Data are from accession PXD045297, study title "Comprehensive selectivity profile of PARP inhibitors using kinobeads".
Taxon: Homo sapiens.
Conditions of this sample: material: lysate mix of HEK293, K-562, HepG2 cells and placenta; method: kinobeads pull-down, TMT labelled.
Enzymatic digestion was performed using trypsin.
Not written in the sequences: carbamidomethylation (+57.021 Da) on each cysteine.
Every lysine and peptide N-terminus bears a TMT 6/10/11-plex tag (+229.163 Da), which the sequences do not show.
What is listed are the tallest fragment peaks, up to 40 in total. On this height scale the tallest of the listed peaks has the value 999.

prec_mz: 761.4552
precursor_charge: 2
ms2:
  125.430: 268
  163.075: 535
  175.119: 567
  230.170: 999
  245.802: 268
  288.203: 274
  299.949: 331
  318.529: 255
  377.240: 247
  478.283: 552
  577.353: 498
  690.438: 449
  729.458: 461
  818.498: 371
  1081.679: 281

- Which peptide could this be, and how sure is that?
  FTVIQLVGM[Oxidation]LR
Confidence: 99%

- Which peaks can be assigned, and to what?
  - 175.119: y1
- 230.170: intact tag
- 288.203: y2
- 377.240: b1
- 478.283: b2
- 577.353: b3
- 690.438: b4
- 729.458: p-CH4SO^2
- 818.498: b5
- 1081.679: y10-CH4SO

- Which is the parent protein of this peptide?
  Ephrin type-A receptor 6 (EPHA6, Q9UF33), residues 770 to 780 (not unique: other genes encoding it, 8).